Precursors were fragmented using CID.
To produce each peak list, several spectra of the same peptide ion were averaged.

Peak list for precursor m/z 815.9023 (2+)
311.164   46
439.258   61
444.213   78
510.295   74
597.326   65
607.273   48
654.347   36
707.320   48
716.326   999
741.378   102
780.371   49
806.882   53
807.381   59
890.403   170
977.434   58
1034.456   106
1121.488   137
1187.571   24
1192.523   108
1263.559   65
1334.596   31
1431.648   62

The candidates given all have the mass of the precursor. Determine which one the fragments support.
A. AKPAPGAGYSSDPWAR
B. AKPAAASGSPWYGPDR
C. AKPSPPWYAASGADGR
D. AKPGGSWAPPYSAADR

Answer: B
Count of matched b and y ions: 5 for A, 18 for B, 4 for C and 4 for D.

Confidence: secure
Fragment ions:
  444.21 y4
  607.27 y5
  890.40 y7
  977.43 y8
  1034.46 y9
  1121.49 y10
  1192.52 y11
  1263.56 y12
  1334.60 y13
  1431.65 y14
  716.33 y14++
  780.37 y15++
  439.26 b5
  510.30 b6
  597.33 b7
  654.35 b8
  741.38 b9
  1187.57 b12
  707.32 y14-H2O++
  806.88 prec-H2O++
  807.38 prec-NH3++
  311.16 PAAA internal